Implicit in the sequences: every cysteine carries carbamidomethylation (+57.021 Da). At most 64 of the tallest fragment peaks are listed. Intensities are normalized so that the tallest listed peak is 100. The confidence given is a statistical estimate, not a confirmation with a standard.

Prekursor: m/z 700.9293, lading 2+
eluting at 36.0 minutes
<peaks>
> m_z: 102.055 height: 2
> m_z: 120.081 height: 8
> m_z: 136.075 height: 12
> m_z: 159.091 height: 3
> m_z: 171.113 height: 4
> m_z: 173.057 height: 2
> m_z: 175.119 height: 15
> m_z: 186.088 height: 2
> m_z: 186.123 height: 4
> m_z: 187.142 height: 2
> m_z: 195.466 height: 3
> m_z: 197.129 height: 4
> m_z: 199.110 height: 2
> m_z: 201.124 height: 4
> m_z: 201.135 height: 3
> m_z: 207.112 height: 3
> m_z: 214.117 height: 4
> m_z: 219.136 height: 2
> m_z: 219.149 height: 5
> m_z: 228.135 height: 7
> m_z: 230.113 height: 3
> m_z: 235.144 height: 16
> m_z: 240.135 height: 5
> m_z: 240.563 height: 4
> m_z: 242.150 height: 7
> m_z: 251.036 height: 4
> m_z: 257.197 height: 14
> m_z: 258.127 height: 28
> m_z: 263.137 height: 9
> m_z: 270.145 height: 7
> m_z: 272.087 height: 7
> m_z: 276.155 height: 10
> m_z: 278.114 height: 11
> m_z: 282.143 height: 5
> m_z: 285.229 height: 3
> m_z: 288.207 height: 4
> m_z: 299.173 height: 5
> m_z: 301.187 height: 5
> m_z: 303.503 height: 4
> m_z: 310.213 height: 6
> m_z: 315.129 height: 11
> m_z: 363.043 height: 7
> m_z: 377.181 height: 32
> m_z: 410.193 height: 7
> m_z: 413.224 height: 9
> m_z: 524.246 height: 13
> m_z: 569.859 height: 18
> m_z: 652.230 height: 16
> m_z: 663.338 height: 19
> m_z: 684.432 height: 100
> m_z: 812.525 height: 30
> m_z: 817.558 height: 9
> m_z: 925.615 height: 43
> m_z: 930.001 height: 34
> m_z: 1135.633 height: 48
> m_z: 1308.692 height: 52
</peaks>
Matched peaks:
* 276.155 = y2
* 684.432 = y6
* 812.525 = y7
* 925.615 = y8
* 569.859 = y10²⁺
* 263.137 = b2
* 377.181 = b3
* 235.144 = a2
* 310.213 = PVL internal
* 102.055 = Imm-E
* 136.075 = Imm-Y
Assignment: VYNVLKPVLVEK [confident, 99%]
Modifications: none
Molecular formula: C67H113N15O17
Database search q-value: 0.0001
Protein match: NAD(P)-binding domain-containing protein (CHLRE_06g300700v5, A0A2K3DR14)
Protein positions: 171-182
Organism: Chlamydomonas reinhardtii
Neutral mass: 1399.844 Da
Residues the ladder does not order: V1-Y2, P7-V10, E11-K12

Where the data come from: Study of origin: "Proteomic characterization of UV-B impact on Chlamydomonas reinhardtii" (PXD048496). The sample was obtained from Chlamydomonas reinhardtii. Proteolysis: trypsin. Instrument = Q Exactive HF.